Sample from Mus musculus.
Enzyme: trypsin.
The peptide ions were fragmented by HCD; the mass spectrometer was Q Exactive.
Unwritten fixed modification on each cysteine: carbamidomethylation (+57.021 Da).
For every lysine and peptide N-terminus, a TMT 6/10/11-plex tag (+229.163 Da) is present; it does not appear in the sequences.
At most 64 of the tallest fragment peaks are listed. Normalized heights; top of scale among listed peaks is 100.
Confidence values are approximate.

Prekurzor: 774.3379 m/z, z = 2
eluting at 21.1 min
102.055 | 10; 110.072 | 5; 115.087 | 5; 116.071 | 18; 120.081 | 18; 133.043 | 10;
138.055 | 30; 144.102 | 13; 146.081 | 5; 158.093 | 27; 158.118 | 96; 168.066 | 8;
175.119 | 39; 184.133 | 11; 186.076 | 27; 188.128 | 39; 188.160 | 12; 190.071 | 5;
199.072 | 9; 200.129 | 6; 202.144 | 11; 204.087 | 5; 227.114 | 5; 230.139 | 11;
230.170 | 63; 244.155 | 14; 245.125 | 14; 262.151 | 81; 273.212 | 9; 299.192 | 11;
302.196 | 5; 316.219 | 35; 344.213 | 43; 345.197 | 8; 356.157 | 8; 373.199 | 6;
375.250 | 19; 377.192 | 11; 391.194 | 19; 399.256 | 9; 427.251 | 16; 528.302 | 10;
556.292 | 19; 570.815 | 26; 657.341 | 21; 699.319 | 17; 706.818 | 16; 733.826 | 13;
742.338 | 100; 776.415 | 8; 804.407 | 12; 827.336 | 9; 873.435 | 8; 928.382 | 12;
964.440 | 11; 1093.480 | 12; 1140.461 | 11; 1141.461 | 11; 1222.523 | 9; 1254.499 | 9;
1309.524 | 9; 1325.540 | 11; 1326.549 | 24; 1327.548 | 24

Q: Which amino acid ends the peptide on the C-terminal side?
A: R (arginine).

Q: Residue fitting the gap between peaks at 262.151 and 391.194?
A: Here the gap is 129.043, a match for glutamate (E) with its residue mass of 129.043.

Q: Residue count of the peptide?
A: Its length is 10 residues.

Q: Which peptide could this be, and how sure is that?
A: NM(+15.99)ETFCEESR
Reliability: 0.99

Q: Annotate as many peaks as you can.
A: 102.055 -> imm(E), 120.081 -> imm(F), 133.043 -> imm(C(cam)), 158.093 -> y1-NH3, 175.119 -> y1, 230.170 -> cleaved tag, 245.125 -> y2-NH3, 262.151 -> y2, 316.219 -> a1, 344.213 -> b1, 391.194 -> y3, 427.251 -> b2-CH4SO, 556.292 -> b3-CH4SO, 657.341 -> b4-CH4SO, 742.338 -> precursor-CH4SO++, 804.407 -> b5-CH4SO, 827.336 -> y6, 928.382 -> y7, 964.440 -> b6-CH4SO, 1093.480 -> b7-CH4SO, 1140.461 -> b7-NH3, 1141.461 -> b7-NH3 isotope, 1222.523 -> b8-CH4SO

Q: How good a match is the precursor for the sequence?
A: Computed m/z 774.3370, giving +1.1 ppm error.

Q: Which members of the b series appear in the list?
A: b1.

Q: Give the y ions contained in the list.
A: y1, y2, y3, y6 and y7.

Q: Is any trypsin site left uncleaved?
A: No missed cleavages.